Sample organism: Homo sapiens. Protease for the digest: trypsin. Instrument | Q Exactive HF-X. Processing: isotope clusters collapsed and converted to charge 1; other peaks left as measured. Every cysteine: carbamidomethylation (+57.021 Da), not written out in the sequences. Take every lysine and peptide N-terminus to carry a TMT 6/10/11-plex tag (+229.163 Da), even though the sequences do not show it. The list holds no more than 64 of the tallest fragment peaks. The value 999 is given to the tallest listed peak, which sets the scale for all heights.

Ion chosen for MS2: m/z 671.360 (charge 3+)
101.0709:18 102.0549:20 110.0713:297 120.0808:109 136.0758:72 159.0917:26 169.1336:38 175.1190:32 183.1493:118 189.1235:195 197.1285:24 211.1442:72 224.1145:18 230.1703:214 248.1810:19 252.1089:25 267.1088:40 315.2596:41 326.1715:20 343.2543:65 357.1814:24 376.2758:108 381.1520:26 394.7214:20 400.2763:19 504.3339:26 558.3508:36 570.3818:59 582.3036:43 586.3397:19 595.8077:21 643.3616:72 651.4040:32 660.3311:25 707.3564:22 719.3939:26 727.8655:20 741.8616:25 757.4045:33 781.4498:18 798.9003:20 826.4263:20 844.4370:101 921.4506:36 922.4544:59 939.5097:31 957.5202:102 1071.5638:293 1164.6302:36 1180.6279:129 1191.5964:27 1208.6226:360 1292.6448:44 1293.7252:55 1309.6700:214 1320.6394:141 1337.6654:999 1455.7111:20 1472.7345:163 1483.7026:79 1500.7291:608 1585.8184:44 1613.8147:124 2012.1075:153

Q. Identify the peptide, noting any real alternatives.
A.
1. IANDNSLNHEYLPILG 99%

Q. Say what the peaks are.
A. 1337.6654 -> b10, 1500.7291 -> b11, 1208.6226 -> b9, 110.0713 -> immonium H, 1071.5638 -> b8, 230.1703 -> tag ion, 1309.6700 -> a10, 189.1235 -> y2, 1472.7345 -> a11, 1320.6394 -> b10-NH3, 1180.6279 -> a9, 1613.8147 -> b12, 183.1493 -> internal-LP-CO, 957.5202 -> b7, 844.4370 -> b6, 1483.7026 -> b11-NH3, 643.3616 -> b4, 211.1442 -> internal-LP, 136.0758 -> immonium Y, 343.2543 -> b1, 1585.8184 -> a12, 315.2596 -> a1, 267.1088 -> internal-HE, 757.4045 -> b5, 939.5097 -> b7-H2O, 1191.5964 -> b9-NH3, 381.1520 -> internal-NHE, 660.3311 -> b10-H2O(2+), 741.8616 -> b11-H2O(2+), 252.1089 -> internal-NH, 595.8077 -> b9-H2O(2+), 826.4263 -> b6-H2O, 798.9003 -> b12-NH3(2+), 102.0549 -> immonium E, 224.1145 -> internal-NH-CO

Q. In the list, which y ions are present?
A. y2.

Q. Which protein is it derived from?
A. Aspartate aminotransferase, cytoplasmic (GOT1, P17174), residues 61 to 76.